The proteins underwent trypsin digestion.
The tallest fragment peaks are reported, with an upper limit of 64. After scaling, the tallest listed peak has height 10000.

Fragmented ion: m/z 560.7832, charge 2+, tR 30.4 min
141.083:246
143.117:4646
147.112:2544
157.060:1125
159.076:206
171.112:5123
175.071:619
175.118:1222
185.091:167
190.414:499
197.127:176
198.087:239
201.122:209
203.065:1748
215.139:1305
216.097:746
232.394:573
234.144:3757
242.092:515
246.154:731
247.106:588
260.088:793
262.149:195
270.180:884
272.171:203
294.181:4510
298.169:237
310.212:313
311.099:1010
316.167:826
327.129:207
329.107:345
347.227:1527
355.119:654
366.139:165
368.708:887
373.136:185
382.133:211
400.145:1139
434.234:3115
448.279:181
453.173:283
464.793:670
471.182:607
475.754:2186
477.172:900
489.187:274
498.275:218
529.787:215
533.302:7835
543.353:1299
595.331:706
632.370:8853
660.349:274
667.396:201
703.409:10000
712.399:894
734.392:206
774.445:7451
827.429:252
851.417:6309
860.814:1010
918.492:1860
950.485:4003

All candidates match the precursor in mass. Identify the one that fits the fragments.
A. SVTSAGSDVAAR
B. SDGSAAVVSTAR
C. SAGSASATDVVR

B, sequence SDGSAAVVSTAR. b and y ions that find a matching peak: 2 for A, 11 for B and 3 for C.

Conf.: secure, 99%
Peak labels:
143.12  internal-AV-CO
159.08  internal-SA
171.11  internal-AV
175.07  a2
175.12  y1
198.09  internal-GSA-H2O
203.07  b2
216.10  internal-GSA
246.15  y2
260.09  b3
270.18  internal-AVV
329.11  b4-H2O
400.15  b5-H2O
434.23  y4
471.18  b6-H2O
489.19  b6
533.30  y5
632.37  y6
703.41  y7
774.45  y8
918.49  y10